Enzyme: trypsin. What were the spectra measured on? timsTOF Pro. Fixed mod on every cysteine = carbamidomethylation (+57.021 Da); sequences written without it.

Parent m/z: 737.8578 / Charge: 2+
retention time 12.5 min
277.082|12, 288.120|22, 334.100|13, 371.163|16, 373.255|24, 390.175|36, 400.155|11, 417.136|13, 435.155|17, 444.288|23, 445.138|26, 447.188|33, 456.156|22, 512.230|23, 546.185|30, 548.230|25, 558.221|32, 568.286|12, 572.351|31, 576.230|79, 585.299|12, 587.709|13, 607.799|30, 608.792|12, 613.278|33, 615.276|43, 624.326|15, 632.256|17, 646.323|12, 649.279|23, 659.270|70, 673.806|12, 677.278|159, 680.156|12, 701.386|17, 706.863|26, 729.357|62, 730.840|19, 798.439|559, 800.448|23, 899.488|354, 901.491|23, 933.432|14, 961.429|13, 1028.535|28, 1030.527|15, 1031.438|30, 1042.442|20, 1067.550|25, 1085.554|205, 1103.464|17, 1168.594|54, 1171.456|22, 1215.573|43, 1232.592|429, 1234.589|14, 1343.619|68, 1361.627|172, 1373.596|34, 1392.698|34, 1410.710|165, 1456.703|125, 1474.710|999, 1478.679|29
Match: IEM[+15.9949]GETPEQAVVR
Chance of being right: 99%
Alternatives: none
Chemical formula: C61H103N17O23S
Share of listed intensity explained: 80%
Bond coverage: 10 of 12
Observed mass: 1473.701 Da
Interpreted peaks:
277.082|12 (int(EM[+15.9949])), 288.120|22 (int(GET)), 334.100|13 (?), 371.163|16 (?), 373.255|24 (y3), 390.175|36 (b3), 400.155|11 (?), 417.136|13 (?), 435.155|17 (int(M[+15.9949]GET)), 444.288|23 (y4), 445.138|26 (?), 447.188|33 (b4), 456.156|22 (?), 512.230|23 (b5-64), 546.185|30 (?), 548.230|25 (?), 558.221|32 (b5-18), 568.286|12 (?), 572.351|31 (y5), 576.230|79 (b5), 585.299|12 (?), 587.709|13 (?), 607.799|30 (y11-18(2+)), 608.792|12 (?), 613.278|33 (b6-64), 615.276|43 (?), 624.326|15 (?), 632.256|17 (?), 646.323|12 (?), 649.279|23 (a6), 659.270|70 (b6-18), 673.806|12 (?), 677.278|159 (b6), 680.156|12 (?), 701.386|17 (y6), 706.863|26 (?), 729.357|62 (parent-17(2+)), 730.840|19 (?), 798.439|559 (y7), 800.448|23 (?), 899.488|354 (y8), 901.491|23 (?), 933.432|14 (?), 961.429|13 (?), 1028.535|28 (y9), 1030.527|15 (?), 1031.438|30 (b9), 1042.442|20 (?), 1067.550|25 (y10-18), 1085.554|205 (y10), 1103.464|17 (?), 1168.594|54 (y11-64), 1171.456|22 (?), 1215.573|43 (y11-17), 1232.592|429 (y11), 1234.589|14 (?), 1343.619|68 (y12-18), 1361.627|172 (y12), 1373.596|34 (?), 1392.698|34 (?), 1410.710|165 (?), 1456.703|125 (?), 1474.710|999 (parent), 1478.679|29 (?)